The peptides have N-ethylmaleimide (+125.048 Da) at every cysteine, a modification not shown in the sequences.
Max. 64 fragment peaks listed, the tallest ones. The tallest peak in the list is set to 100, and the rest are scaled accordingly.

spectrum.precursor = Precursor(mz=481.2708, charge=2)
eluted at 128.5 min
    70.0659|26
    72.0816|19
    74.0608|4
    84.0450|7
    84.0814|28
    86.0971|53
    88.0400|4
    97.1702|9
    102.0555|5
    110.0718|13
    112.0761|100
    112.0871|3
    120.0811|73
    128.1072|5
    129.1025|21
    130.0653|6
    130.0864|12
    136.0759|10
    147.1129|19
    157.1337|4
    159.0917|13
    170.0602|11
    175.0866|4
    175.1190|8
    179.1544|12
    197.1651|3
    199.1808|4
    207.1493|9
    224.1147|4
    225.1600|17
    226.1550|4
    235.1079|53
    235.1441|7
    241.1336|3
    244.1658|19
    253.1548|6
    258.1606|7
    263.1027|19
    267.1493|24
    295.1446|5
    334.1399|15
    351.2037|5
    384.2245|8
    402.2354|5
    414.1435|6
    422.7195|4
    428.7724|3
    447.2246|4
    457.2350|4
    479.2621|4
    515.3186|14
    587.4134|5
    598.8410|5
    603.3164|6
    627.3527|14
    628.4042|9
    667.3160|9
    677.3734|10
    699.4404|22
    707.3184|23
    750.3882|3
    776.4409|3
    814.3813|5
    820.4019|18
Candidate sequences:
1. DFALIGTPK (firm)
Precursor mass error: -1.0 ppm
Intensity explained: 49%
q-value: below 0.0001
Taxon: Drosophila melanogaster
Fragment matches:
147.11: y1
244.17: y2
402.24: y4
515.32: y5
258.16: y5^2
628.40: y6
699.44: y7
263.10: b2
334.14: b3
447.22: b4
129.10: y1-H2O
130.09: y1-NH3
226.16: y2-H2O
384.22: y4-H2O
88.04: a1
235.11: a2
70.07: immonium P
74.06: immonium T
84.08: immonium K-NH3
86.10: immonium L/I
120.08: immonium F

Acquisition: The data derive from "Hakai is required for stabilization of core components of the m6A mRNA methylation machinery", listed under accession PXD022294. Sample from Drosophila melanogaster. Sample conditions: strain: S2R+; material: cells; genotype: control knockdown (lacZ dsRNA). Enzyme: trypsin. Data were collected with HCD fragmentation on Q Exactive Plus.